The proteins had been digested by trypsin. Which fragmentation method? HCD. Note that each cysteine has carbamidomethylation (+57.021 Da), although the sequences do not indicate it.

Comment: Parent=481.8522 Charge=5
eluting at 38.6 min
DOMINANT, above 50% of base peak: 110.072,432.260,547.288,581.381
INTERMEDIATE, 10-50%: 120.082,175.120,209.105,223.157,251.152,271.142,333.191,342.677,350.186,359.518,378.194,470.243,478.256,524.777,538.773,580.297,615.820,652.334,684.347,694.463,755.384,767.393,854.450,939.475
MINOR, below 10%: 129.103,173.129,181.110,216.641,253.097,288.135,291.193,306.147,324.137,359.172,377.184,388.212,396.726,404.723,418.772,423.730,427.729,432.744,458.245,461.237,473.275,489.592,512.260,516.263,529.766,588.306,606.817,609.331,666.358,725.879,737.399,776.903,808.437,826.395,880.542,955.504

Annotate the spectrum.
imm(H)	110.07
imm(F)	120.08
y1	175.12
int AH-CO	181.11
int AH	209.11
b4-H2O++	216.64
a2	223.16
b2	251.15
int HD	253.10
int GFT-H2O	288.14
int GFT	306.15
y3	333.19
y6++	342.68
b10+++	359.52
int AGFT	377.18
y7++	378.19
y8++	427.73
y4	432.26
b9-H2O++	461.24
b9++	470.24
y9++	478.26
y14+++	489.59
b10-H2O++	529.77
b10++	538.77
y5	547.29
y11++	580.30
b11++	588.31
y12-H2O++	606.82
y12++	615.82
b13++	652.33
b6	666.36
y6	684.35
b14++	725.88
b7	737.40
y7	755.38
b15-H2O++	767.39
y8	854.45
b9	939.48
y9	955.50

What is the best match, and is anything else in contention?
HIKATDAMAHVAGFTVAHDVSAR
Est. probability: 0.98

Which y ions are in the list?
y1, y3, y4, y5, y6, y7, y8, y9, y11, y12 and y14.